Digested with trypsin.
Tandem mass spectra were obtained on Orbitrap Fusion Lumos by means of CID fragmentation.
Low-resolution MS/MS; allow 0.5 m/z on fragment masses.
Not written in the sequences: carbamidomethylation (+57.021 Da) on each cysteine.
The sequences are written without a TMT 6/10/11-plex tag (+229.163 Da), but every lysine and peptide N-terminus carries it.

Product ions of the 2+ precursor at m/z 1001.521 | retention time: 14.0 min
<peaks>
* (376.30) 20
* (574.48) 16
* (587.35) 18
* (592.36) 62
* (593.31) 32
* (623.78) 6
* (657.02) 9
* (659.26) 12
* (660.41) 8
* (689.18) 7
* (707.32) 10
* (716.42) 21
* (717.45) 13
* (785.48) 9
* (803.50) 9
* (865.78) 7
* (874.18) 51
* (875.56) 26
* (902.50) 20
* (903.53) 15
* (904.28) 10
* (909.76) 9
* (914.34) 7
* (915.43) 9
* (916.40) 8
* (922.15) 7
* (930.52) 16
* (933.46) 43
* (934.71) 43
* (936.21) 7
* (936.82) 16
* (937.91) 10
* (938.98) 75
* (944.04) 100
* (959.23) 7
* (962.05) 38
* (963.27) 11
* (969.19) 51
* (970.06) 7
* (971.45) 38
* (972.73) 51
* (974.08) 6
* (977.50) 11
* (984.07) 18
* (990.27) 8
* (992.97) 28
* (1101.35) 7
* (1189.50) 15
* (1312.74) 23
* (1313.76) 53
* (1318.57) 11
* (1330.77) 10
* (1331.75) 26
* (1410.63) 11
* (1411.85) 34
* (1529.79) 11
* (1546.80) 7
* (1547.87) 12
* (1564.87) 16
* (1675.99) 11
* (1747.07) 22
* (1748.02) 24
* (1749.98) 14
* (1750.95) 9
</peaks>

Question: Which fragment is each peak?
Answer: 376.30: y1 +K | 592.36: y3 +SE | 707.32: y4 +D | 933.46: y6 +PE | 587.35: b1 +K | 716.42: b2 +E | 803.50: b3 +S | 902.50: b4 +V | 1410.63: b8 | 915.43: y6-H2O | 1101.35: y8-H3PO4 | 659.26: y10-H3PO4(2+) | 785.48: b3-H2O | 971.45: b5-H3PO4 | 1312.74: b8-H3PO4 | 657.02: b8-H3PO4(2+) | 593.31: y3+i

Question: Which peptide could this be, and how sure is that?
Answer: KESVS[Phospho]PEDSEK 0.99

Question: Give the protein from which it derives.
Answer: Replication factor C subunit 1 (RFC1, P35251), residues 364 to 374.